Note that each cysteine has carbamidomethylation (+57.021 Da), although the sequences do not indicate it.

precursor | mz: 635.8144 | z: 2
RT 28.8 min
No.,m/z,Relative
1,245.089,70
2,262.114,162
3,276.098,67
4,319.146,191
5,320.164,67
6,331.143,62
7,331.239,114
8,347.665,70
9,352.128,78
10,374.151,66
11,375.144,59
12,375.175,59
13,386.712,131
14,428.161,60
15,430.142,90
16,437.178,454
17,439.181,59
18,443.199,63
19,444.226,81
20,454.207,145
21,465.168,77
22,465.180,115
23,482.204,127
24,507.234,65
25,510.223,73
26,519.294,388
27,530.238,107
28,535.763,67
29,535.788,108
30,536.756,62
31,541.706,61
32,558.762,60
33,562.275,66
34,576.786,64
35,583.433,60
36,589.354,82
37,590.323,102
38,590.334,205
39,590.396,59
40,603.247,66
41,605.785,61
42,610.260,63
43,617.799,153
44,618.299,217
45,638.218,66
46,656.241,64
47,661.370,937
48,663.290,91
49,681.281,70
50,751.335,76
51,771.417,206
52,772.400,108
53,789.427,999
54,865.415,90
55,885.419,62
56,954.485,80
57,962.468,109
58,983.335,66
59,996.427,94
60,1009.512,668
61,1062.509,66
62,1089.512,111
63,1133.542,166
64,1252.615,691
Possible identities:
1. FNGYQAAGMAIK (confidence 0.99)
Modified residues: none | Calculated mass: 1269.6176 Da | Error: -2.6 ppm | Backbone bonds with an ion: 7 of 11 | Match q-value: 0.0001 | From protein: Efflux pump membrane transporter (acrB2, A0A0H3C4R5) | Location: 282-293
Peak labels: 331.239 -> y3 | 519.294 -> y5 | 590.334 -> y6 | 661.370 -> y7 | 789.427 -> y8 | 1009.512 -> y10 | 562.275 -> y11++ | 262.114 -> b2 | 482.204 -> b4 | 610.260 -> b5 | 772.400 -> y8-NH3 | 245.089 -> b2-NH3 | 465.180 -> b4-NH3 | 663.290 -> b6-H2O | 454.207 -> a4 | 331.143 -> internal AAGM

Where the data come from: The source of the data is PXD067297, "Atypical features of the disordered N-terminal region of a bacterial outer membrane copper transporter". The sample derives from Caulobacter vibrioides NA1000. Recorded for this sample: strain: NA1000; medium: PYE. Protein digestion was performed with trypsin. Run on timsTOF Pro.